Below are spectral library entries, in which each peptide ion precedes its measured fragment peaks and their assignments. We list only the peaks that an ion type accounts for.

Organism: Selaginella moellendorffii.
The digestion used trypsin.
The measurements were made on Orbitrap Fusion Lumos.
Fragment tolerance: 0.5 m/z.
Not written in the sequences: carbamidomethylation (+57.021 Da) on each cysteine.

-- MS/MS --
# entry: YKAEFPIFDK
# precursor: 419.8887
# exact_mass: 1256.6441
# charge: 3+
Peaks
• 262.16 / 28 = y2+
• 275.29 / 124 = b2-NH3+
• 310.39 / 1000 = y5++
• 320.36 / 335 = b5++
• 368.74 / 472 = b6++
• 409.31 / 471 = y3+
• 492.43 / 80 = b4+
• 504.43 / 34 = y4-H2O+
• 505.38 / 12 = y4-H2O+ 13C
• 522.43 / 276 = y4+
• 523.58 / 60 = y4+ 13C
• 619.46 / 413 = y5+
• 620.54 / 156 = y5+ 13C
• 639.45 / 533 = b5+
• 640.45 / 251 = b5+ 13C
• 736.57 / 46 = b6+
Est. probability: 95%